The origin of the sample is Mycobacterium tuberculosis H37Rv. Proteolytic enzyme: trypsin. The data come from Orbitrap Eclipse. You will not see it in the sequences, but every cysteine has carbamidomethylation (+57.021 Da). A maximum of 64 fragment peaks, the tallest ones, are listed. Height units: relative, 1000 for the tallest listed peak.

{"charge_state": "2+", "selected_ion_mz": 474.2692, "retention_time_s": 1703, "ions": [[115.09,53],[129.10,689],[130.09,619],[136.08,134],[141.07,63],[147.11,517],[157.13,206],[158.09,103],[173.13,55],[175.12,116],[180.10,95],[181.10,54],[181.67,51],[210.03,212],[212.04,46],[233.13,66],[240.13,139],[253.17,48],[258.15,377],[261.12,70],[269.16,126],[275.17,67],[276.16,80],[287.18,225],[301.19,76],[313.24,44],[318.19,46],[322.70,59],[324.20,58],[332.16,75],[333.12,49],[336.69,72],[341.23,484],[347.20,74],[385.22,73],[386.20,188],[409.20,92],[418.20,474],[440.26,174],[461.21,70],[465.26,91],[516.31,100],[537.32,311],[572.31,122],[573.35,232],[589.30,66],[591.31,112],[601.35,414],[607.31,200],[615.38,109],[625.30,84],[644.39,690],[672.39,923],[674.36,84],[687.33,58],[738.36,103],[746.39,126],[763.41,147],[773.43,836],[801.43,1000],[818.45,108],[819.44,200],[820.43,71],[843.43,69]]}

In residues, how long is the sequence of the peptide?
Number of residues: 8.

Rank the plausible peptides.
ALRPYAEK
P(correct): 99%
Alternative assignments: nothing close

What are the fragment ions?
y1-H2O = 129.10; y1-NH3 = 130.09; immonium Y = 136.08; y1 = 147.11; a2 = 157.13; int PY-CO = 233.13; y2-H2O = 258.15; int PY = 261.12; y2 = 276.16; a3 = 313.24; b3-NH3 = 324.20; int PYA = 332.16; b6++ = 336.69; b3 = 341.23; y3 = 347.20; int PYAE = 461.21; precursor-H2O++ = 465.26; a5 = 573.35; y5-H2O = 589.30; b5 = 601.35; y5 = 607.31; a6 = 644.39; b6 = 672.39; y6-NH3 = 746.39; y6 = 763.41; a7 = 773.43; b7 = 801.43